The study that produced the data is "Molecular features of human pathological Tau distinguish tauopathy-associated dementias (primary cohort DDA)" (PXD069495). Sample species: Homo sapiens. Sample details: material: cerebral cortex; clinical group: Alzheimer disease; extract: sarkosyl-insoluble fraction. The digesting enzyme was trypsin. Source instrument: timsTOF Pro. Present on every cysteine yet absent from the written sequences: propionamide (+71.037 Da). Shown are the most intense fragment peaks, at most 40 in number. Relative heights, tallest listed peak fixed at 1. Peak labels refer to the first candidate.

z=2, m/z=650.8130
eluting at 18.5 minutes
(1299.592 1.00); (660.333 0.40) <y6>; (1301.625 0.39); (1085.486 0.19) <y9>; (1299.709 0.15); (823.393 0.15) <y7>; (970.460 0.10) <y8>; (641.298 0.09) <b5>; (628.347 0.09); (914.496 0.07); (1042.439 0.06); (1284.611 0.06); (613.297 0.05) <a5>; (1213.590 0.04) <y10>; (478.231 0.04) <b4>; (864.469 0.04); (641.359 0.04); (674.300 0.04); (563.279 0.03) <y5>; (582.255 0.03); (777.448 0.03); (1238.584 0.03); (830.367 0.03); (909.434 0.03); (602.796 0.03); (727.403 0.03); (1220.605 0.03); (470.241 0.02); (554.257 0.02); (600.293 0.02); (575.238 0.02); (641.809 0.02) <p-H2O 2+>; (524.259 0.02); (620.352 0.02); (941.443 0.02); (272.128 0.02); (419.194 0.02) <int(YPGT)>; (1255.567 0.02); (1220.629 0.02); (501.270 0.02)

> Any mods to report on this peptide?
No, none.

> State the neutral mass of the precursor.
It comes to 1299.611 Da, via (m/z − 1.00728) × 2.

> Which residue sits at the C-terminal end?
Arginine, i.e. R.

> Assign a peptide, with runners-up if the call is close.
SKDFYPGTTER
Certainty: 99%